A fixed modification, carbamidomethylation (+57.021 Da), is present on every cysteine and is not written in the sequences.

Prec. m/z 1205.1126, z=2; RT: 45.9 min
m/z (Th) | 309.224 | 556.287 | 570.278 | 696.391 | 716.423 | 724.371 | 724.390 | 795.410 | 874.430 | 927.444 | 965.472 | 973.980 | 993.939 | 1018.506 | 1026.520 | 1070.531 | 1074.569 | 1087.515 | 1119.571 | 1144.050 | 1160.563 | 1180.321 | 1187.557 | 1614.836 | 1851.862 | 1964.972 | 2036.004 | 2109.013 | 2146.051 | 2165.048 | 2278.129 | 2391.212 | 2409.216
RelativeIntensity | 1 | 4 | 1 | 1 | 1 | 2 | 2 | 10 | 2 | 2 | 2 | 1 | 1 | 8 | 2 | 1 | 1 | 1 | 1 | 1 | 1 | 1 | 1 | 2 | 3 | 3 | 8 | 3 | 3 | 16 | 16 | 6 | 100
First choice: RAAGEAPAAPQVTAEDASASLAELL (confidence 0.90)
Modifications: none | Elemental formula: C102H169N29O38 | Precursor error: -3.2 ppm | Share of listed intensity explained: 85% | Species: Escherichia coli | Measured neutral mass: 2408.211 Da
Labelled peaks: 716.423 y_7; 1614.836 y_16; 556.287 b_6; 724.371 b_8; 795.410 b_9; 1119.571 b_12; 1851.862 b_20; 1964.972 b_21; 2036.004 b_22; 1018.506 b_22++; 2165.048 b_23; 2278.129 b_24; 874.430 b_19-NH3++; 973.980 b_21-H2O++; 2409.216 precursor

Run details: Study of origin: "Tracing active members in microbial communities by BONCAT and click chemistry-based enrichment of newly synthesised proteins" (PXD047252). Species listed for the study: Saccharomyces cerevisiae and Escherichia coli str. K-12 substr. W3110. The sample: extract: newly synthesised protein eluate (amino acid-blocked streptavidin beads). Proteins were digested with trypsin. Which instrument? Bruker Daltonics timsTOF series.